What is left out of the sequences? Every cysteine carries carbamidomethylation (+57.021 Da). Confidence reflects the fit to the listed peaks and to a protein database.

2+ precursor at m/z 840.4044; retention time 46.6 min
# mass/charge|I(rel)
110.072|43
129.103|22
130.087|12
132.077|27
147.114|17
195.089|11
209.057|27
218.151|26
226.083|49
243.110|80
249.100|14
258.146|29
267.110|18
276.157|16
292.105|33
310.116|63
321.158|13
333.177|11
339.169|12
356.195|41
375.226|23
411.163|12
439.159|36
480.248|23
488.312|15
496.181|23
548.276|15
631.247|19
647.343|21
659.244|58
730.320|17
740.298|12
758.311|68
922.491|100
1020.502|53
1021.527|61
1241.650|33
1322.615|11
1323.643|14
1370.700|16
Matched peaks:
y1	147.11
y2	276.16
y3	375.23
y4	488.31
y8	922.49
y11	1241.65
y12	1370.70
b3	310.12
b4	439.16
b5	496.18
b6	659.24
b7	758.31
y1-18	129.10
y1-17	130.09
y2-18	258.15
b3-18	292.11
b7-18	740.30
a4	411.16
a6	631.25
a7	730.32
int(GH)	195.09
int(HE-18)	249.10
int(HE)	267.11
int(PSSYL)	548.28
int(PSSYLV)	647.34
Imm-H	110.07
Matches:
1) N[Deamidated]GHEGYVPSSYLVEK | 99%
PTMs: deamidation on N1 | Share of listed intensity explained: 62% | Bond coverage: 9 of 14 | From protein: Tyrosine-protein kinase ITK/TSK (ITK, Q08881) | Residues: 215-229 | Organism: Homo sapiens | Neutral mass: 1678.794 Da

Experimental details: The specimen is from Homo sapiens. Protease for the digest: trypsin. Fragmentation: HCD.